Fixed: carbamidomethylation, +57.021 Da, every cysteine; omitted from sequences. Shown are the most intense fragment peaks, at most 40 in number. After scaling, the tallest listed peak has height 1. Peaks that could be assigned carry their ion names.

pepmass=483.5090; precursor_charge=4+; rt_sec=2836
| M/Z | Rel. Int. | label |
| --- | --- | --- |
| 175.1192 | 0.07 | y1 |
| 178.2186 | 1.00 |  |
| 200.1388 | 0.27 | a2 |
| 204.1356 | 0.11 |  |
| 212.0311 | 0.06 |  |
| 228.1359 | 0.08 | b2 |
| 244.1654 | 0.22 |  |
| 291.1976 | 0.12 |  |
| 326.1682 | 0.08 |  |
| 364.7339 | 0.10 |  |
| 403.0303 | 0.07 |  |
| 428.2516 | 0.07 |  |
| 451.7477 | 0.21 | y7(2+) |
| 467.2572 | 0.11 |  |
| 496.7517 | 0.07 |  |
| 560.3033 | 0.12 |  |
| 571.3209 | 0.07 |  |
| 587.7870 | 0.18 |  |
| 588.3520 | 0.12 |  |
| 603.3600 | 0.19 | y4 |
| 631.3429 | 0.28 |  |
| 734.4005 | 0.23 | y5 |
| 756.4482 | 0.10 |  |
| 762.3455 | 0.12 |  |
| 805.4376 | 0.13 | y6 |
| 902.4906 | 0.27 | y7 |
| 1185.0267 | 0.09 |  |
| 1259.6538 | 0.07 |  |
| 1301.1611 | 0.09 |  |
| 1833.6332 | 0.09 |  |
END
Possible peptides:
  NISGK(+114.04)QSSLPAMSK(+114.04)VR	0.35
Observed mass: 1930.007 Da

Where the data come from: Material from Homo sapiens was analysed. The digest was prepared with trypsin. Acquisition: HCD on Orbitrap Fusion Lumos.